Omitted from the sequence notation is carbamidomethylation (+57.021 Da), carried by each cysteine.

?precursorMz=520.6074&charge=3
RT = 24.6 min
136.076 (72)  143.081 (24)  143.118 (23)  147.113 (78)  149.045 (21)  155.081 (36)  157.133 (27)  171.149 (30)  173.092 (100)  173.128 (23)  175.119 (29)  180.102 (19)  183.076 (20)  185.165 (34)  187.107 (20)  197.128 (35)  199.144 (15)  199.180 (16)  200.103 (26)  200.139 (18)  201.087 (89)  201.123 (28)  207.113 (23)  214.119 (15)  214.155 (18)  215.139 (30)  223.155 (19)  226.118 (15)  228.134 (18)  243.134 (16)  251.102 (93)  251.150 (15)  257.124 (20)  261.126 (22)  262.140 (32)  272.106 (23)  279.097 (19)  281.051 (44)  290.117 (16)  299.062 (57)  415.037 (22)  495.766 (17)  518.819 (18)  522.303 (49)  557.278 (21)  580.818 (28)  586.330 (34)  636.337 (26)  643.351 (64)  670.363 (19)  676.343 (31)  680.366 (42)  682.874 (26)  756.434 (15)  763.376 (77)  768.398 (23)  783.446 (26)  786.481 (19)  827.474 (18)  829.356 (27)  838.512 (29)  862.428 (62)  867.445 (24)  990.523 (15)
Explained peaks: 147.113: y1, 173.092: a2, 183.076: b2-H2O, 201.087: b2, 257.124: AQG internal, 262.140: y2, 495.766: y8++, 580.818: y10++, 636.337: y11-NH3++, 680.366: y12++, 862.428: y7, 990.523: y8
Interpretation: AEAQGIKPQEFVDK
Chance of being right: 0.90
Precursor mass error: +0.8 ppm
Share of listed intensity explained: 26%
Residues the ladder does not order: A1-E2, A3-Q4, G5-I6, P8-V12

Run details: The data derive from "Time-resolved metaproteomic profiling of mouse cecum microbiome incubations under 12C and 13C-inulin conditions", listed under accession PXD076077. Peptides were produced with trypsin as the protease. These are HCD spectra acquired on Orbitrap Fusion.